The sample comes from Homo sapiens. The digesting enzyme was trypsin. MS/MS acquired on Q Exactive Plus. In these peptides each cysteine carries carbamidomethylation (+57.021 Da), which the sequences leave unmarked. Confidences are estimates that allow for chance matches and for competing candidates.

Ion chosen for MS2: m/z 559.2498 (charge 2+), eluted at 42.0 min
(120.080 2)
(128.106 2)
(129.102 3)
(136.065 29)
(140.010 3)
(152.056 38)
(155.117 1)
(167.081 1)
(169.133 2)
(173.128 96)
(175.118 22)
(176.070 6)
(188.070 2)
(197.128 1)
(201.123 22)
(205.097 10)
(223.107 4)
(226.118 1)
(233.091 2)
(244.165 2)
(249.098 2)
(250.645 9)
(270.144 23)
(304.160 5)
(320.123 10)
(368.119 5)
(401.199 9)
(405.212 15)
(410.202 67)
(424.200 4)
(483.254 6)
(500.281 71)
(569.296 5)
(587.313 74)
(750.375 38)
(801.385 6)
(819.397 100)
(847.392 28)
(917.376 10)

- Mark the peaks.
  * 819.397 = y7-H3PO4
* 173.128 = a2
* 587.313 = y5
* 500.281 = y4
* 410.202 = y7-H3PO4++
* 750.375 = y6
* 270.144 = b3-H3PO4
* 175.118 = y1
* 201.123 = b2
* 917.376 = y7
* 250.645 = y4++
* 483.254 = y4-NH3
* 304.160 = y2
* 368.119 = b3
* 169.133 = internal PV-CO
* 197.128 = internal PV

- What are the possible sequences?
  SLS[+79.9663]YSPVER
Reliability: secure

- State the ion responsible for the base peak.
  The peak at m/z 819.397 belongs to y7-H3PO4, i.e. the last 7 residues (SYSPVER), charge 1+ after loss of phosphoric acid.

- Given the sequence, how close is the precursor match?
  The expected m/z is 559.2499, making the error -0.2 ppm.